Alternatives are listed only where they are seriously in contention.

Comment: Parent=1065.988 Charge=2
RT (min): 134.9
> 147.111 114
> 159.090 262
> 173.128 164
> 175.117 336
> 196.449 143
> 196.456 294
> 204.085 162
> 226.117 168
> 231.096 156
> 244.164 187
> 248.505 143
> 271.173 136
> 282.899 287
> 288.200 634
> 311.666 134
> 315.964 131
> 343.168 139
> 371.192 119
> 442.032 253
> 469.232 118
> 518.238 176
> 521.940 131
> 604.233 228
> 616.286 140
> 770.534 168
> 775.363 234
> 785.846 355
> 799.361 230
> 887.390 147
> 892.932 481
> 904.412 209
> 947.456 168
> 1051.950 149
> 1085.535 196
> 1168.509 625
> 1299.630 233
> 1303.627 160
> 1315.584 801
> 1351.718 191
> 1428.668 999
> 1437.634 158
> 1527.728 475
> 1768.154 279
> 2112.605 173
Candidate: SDTNWVLFTYEGNSNDIR 0.90
Calculated mass: 2129.9654 Da | Share of listed intensity explained: 48% | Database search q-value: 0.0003 | Measured neutral mass: 2129.961 Da
Assigned peaks: 159.090 = W immonium, 175.117 = y1, 271.173 = y2-NH3, 288.200 = y2, 604.233 = b5, 775.363 = y7, 799.361 = b7-NH3, 887.390 = y8-NH3, 904.412 = y8, 1168.509 = y10, 1315.584 = y11, 1428.668 = y12, 1527.728 = y13

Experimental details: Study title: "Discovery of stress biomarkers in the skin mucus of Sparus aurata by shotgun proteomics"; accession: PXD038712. This sample is of Sparus aurata origin. The sample: material: skin mucus; treatment: repeated net-handling. Digest: trypsin. Instrument: Q Exactive.